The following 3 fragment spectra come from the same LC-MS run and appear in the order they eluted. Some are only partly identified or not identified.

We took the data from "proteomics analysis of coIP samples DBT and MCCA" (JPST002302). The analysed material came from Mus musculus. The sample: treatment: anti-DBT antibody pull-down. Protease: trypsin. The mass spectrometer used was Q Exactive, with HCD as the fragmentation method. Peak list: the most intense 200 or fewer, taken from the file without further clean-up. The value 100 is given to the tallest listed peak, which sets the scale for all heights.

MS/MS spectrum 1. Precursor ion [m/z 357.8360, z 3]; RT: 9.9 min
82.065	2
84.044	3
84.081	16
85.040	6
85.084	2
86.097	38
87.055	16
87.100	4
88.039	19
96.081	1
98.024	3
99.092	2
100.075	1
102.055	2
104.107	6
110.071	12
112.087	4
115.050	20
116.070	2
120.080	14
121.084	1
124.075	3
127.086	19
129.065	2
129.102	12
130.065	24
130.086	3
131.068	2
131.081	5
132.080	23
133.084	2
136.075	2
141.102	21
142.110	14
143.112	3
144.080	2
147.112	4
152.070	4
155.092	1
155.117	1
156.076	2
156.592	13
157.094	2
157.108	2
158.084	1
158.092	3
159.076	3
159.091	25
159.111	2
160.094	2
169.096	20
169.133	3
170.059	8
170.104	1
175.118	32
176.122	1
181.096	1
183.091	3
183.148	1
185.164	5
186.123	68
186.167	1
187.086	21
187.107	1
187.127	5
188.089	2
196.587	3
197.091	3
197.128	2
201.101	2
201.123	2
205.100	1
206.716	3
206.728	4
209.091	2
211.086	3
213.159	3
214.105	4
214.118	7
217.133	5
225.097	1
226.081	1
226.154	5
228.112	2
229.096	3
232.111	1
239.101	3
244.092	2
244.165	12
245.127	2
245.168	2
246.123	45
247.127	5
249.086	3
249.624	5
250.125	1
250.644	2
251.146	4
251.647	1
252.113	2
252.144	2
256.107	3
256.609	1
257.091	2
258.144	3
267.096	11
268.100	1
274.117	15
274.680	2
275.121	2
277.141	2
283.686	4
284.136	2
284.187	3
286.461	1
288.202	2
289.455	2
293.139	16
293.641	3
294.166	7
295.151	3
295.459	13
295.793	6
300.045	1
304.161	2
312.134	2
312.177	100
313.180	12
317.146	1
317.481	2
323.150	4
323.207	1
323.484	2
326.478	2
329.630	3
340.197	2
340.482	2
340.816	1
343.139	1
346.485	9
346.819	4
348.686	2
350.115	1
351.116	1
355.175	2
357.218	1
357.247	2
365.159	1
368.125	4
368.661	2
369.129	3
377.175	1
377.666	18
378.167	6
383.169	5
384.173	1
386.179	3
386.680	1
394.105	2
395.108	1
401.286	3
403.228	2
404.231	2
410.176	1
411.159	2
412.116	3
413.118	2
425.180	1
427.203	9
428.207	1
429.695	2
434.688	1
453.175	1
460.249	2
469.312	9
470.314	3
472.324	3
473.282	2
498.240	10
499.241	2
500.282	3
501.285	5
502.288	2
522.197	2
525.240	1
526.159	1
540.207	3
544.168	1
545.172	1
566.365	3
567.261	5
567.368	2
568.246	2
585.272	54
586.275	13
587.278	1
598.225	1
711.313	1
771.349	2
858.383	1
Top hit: NVSWSADHR
Confidence: 99%
Modifications: none | Bond coverage: 7 of 8 | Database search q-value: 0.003
Fragment assignments: 175.12 [y1], 312.18 [y2], 156.59 [y2^2], 427.20 [y3], 214.11 [y3^2], 498.24 [y4], 249.62 [y4^2], 585.27 [y5], 293.14 [y5^2], 771.35 [y6], 386.18 [y6^2], 858.38 [y7], 429.70 [y7^2], 214.12 [b2], 157.11 [y1-H2O], 158.09 [y1-NH3], 294.17 [y2-H2O], 295.15 [y2-NH3], 410.18 [y3-NH3], 205.10 [y3-H2O^2], 567.26 [y5-H2O], 568.25 [y5-NH3], 284.14 [y5-H2O^2], 377.18 [y6-H2O^2], 377.67 [y6-NH3^2], 197.09 [b2-NH3], 87.06 [a1], 186.12 [a2], 131.08 [internal SA-CO], 159.08 [internal SA], 159.11 [internal VS-CO], 169.10 [internal VS-H2O], 187.11 [internal VS], 246.12 [internal SW-CO], 256.11 [internal SW-H2O], 274.12 [internal SW], 411.16 [internal SADH], 88.04 [imm D], 110.07 [imm H], 112.09 [imm R-NH3], 159.09 [imm W], 157.09 [y2^2 13C], 160.09 [imm W 13C], 176.12 [y1 13C], 247.13 [internal SW-CO 13C], 250.13 [y4^2 13C], 275.12 [internal SW 13C], 293.64 [y5^2 13C], 313.18 [y2 13C], 378.17 [y6-NH3^2 13C], 386.68 [y6^2 13C], 428.21 [y3 13C], 499.24 [y4 13C], 586.28 [y5 13C], 587.28 [y5 13C2]

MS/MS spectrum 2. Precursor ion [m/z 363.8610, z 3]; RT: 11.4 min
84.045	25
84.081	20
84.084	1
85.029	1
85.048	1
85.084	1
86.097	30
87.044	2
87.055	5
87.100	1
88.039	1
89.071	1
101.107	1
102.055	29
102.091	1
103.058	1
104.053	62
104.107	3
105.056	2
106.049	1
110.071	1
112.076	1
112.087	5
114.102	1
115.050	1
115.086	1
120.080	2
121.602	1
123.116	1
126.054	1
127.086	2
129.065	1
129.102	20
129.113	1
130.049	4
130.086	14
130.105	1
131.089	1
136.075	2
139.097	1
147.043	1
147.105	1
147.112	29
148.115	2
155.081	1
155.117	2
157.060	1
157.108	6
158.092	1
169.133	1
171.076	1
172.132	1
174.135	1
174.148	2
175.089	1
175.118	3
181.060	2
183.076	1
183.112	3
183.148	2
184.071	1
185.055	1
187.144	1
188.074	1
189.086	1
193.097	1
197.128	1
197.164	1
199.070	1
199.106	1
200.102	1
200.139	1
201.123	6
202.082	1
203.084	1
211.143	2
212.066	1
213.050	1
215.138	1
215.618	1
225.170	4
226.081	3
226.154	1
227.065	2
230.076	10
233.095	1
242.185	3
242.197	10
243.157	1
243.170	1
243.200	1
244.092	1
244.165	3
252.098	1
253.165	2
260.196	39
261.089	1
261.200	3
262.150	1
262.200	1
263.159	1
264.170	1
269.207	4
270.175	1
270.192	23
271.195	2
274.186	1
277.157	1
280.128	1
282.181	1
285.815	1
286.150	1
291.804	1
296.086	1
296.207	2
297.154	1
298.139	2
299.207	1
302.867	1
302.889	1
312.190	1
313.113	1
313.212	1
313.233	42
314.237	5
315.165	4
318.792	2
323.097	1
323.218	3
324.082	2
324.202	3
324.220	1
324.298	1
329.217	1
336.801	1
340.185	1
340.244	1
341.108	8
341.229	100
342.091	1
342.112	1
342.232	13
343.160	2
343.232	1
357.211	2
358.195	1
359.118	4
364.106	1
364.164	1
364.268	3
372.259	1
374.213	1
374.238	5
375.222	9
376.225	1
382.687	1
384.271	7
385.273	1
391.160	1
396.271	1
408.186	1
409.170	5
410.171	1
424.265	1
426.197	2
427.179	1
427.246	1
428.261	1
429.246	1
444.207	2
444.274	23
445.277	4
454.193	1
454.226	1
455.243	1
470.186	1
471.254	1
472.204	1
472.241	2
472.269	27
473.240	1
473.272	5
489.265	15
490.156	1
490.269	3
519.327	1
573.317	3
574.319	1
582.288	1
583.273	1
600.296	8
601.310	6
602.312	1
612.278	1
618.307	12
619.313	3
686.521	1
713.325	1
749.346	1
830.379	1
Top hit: RLAMENN(deam)IK
Confidence: 60%
Next best: RLAMEN(deam)NIK (35%)
The doubt is over which residue is modified.
Fragment assignments for the leading candidate: 147.11 [y1], 260.20 [y2], 375.22 [y3], 489.27 [y4], 618.31 [y5], 749.35 [y6], 270.19 [b2], 341.23 [b3], 472.27 [b4], 601.31 [b5], 830.38 [b7], 129.10 [y1-H2O], 130.09 [y1-NH3], 242.19 [y2-H2O], 243.17 [y2-NH3], 357.21 [y3-H2O], 358.20 [y3-NH3], 471.25 [y4-H2O], 600.30 [y5-H2O], 253.17 [b2-NH3], 127.09 [b2-NH3^2], 323.22 [b3-H2O], 324.20 [b3-NH3], 455.24 [b4-NH3], 129.11 [a1], 242.20 [a2], 313.23 [a3], 444.27 [a4], 573.32 [a5], 175.09 [internal AM-CO], 202.08 [internal NN(deam)-CO], 203.08 [internal AM], 226.08 [internal EN-H2O], 230.08 [internal NN(deam)], 233.10 [internal ME-CO], 244.09 [internal EN], 261.09 [internal ME], 341.11 [internal ENN(deam)-H2O], 343.16 [internal NN(deam)I], 359.12 [internal ENN(deam)], 472.20 [internal ENN(deam)I], 490.16 [internal MENN(deam)], 84.05 [imm E-H2O], 84.08 [imm K-NH3], 86.10 [imm L/I], 87.06 [imm N], 101.11 [imm K], 102.06 [imm E], 104.05 [imm M], 112.09 [imm R-NH3], 87.10 [imm L/I 13C], 103.06 [imm E 13C], 105.06 [imm M 13C], 131.09 [y1-NH3 13C], 148.12 [y1 13C], 243.20 [a2 13C], 261.20 [y2 13C], 262.20 [y2 13C2], 271.20 [b2 13C], 314.24 [a3 13C], 324.22 [b3-H2O 13C], 342.11 [internal ENN(deam)-H2O 13C], 342.23 [b3 13C], 343.23 [b3 13C2], 376.23 [y3 13C], 445.28 [a4 13C], 473.27 [b4 13C], 490.27 [y4 13C], 574.32 [a5 13C], 602.31 [b5 13C], 619.31 [y5 13C]

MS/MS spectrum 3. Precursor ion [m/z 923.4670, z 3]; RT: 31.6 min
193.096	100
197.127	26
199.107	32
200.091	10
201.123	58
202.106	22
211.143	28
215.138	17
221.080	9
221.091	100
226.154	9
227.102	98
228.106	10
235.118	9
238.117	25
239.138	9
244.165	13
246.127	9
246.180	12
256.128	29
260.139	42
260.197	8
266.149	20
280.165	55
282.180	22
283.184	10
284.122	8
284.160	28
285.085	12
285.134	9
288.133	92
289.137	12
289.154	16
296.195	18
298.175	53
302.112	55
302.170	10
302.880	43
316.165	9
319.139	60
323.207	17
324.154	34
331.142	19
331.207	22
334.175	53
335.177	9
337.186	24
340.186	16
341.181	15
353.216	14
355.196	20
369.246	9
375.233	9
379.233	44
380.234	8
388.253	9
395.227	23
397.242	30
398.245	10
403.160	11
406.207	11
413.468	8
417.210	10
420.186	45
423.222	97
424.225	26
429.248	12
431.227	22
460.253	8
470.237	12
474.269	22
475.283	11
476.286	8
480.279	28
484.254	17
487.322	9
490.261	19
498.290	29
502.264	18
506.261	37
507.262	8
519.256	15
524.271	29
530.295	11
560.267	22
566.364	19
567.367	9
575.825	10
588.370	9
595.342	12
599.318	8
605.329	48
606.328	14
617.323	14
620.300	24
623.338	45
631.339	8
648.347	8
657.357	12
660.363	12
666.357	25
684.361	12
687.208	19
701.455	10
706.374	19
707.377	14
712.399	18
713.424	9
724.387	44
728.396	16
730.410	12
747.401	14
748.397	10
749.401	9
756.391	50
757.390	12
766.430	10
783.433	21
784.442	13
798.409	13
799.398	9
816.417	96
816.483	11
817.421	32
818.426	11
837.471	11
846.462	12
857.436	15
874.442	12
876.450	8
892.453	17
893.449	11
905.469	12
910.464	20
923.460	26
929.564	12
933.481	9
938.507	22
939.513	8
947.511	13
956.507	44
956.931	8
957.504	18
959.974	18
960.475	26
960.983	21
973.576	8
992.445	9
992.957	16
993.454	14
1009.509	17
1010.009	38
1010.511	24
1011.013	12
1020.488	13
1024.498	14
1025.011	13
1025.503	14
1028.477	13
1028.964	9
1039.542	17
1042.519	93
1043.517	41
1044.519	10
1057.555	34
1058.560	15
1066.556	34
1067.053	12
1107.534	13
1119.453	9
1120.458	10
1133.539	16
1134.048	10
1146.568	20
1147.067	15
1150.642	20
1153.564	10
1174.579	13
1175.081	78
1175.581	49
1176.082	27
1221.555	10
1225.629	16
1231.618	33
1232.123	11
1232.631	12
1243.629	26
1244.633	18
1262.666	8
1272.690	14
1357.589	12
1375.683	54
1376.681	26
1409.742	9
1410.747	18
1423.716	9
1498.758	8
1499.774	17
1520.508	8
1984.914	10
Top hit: YSYGHLPTHSITAHPM(ox)VTIRISDR
Confidence: 20%
Next best: TM(ox)SAALKIPHFGYC(cam)DEIDLTQLVK at M+2 (5%); something else (75%)
More than one sequence is compatible with the scan.
Fragment assignments for the leading candidate: 490.26 [y4], 480.28 [y8^2], 706.37 [y12^2], 1231.62 [b22-NH3^2], 1232.12 [b22-NH3^2 13C], 1232.63 [b22-NH3^2 13C2]